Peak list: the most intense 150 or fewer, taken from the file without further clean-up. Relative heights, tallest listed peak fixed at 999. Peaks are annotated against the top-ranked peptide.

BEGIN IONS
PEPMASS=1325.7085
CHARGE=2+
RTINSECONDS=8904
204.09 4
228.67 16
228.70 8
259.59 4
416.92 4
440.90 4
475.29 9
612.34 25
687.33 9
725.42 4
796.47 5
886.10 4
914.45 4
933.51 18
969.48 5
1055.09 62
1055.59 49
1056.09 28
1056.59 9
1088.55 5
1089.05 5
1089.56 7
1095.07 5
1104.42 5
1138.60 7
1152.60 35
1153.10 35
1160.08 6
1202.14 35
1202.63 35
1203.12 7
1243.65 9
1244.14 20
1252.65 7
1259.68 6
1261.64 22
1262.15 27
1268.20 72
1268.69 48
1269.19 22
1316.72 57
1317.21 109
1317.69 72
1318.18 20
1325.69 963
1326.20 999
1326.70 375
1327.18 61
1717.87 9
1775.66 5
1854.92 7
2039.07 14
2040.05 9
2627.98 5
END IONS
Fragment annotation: y4 (475.29), y5 +H (612.34), y6 +I (725.42), y7 +A (796.47), y8 +H (933.51), y25(2+) (1268.20), b18 (1717.87), b19 +H (1854.92), b21 +AI (2039.07), b22(2+) +H (1088.55), b23(2+) +Q (1152.60), b24(2+) +V (1202.14), b25(2+) +T (1252.65), y25-NH3(2+) (1259.68), b25-H2O(2+) (1243.65), b25-NH3(2+) (1244.14), precursor-H2O(2+) (1316.72), precursor-NH3(2+) (1317.21), precursor(2+) (1325.69), b22(2+) 13C (1089.05), b23(2+) 13C (1153.10), precursor(2+) 13C (1326.20), precursor(2+) 13C2 (1326.70)
Assignment: DGRISVAGVTSGNVGYLAHAIHQVTK - 0.90
PTMs: none
Calculated monoisotopic mass: 2649.3987 Da
Precursor error: +1.4 ppm
Share of listed intensity explained: 83%
Cleavages seen: 9 of 25
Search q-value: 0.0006
From protein: Aspartate aminotransferase, mitochondrial (Got2, P05202)
Order not fixed by the main ion series: G2-A18

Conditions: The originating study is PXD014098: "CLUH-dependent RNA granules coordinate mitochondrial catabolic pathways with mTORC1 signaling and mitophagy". Taxon: Mus musculus. Sample conditions: material: primary hepatocytes; genotype: liver-specific Cluh knockout. Protein digestion was performed with trypsin. Instrument: Q Exactive (fragmentation by HCD).